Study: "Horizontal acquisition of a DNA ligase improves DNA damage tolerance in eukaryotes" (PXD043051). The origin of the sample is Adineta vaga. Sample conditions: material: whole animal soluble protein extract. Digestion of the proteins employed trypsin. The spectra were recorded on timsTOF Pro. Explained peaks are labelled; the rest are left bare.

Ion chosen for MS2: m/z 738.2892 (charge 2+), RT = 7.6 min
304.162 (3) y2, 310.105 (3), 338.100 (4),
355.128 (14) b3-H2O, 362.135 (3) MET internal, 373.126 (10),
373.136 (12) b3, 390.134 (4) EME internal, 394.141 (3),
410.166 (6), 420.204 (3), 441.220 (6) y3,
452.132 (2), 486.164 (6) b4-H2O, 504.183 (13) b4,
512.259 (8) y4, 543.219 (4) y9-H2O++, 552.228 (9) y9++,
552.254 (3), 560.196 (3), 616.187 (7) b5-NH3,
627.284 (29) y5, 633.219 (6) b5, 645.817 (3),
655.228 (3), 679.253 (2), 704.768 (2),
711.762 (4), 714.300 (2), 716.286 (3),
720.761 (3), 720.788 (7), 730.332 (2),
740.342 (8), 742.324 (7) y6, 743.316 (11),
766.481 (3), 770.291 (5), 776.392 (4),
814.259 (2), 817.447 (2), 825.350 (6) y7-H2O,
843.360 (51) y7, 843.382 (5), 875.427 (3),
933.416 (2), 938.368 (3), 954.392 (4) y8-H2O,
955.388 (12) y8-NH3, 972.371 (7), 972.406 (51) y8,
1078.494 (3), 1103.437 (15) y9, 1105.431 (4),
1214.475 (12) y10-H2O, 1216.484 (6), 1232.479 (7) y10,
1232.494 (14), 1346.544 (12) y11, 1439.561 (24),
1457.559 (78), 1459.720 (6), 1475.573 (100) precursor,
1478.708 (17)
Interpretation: ENEMETDDAHER
ID confidence: 99%
Elemental formula: C56H86N18O27S
Matched intensity: 59%
Cleavages seen: 10 of 11
Precursor neutral mass: 1474.564 Da